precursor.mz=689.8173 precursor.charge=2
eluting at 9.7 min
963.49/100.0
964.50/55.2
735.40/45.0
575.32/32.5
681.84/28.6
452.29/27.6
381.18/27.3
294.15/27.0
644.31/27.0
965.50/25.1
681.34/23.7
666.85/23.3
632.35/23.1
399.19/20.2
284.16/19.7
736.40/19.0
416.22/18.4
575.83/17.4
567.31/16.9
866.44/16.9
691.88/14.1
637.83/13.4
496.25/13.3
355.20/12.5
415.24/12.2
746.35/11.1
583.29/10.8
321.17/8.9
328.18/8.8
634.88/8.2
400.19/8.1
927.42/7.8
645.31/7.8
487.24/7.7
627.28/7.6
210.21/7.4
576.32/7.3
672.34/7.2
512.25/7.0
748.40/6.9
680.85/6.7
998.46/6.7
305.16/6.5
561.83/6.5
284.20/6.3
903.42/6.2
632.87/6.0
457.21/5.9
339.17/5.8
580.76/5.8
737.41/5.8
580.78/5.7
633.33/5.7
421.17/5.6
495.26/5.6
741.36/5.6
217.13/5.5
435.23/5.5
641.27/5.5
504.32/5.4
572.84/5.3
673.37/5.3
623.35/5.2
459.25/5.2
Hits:
1. DNK[Carboxymethyl]PMPADAYAK | 75%
Precursor neutral mass: 1377.620 Da
Labelled peaks:
963.49,y9
964.50,y9 iso1
735.40,y7
575.32,y10^2
452.29,y4
381.18,y3
644.31,b5
632.35,y11^2
399.19,b3-NH3
736.40,y7 iso1
416.22,b3
567.31,y5
866.44,y8
496.25,b4-NH3
927.42,b8
645.31,b5 iso1
627.28,b5-NH3
680.85,parent-H2O^2
998.46,b9
495.26,b4-H2O
741.36,b6
435.23,y4-NH3

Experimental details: Sample origin: Saccharomyces cerevisiae. Experimental condition: strain: BY4741; material: isolated vacuoles; genotype: vps35 deletion; time: stationary phase. Digestion protease: trypsin. Fragment masses are of low resolution, good to about 0.5 m/z.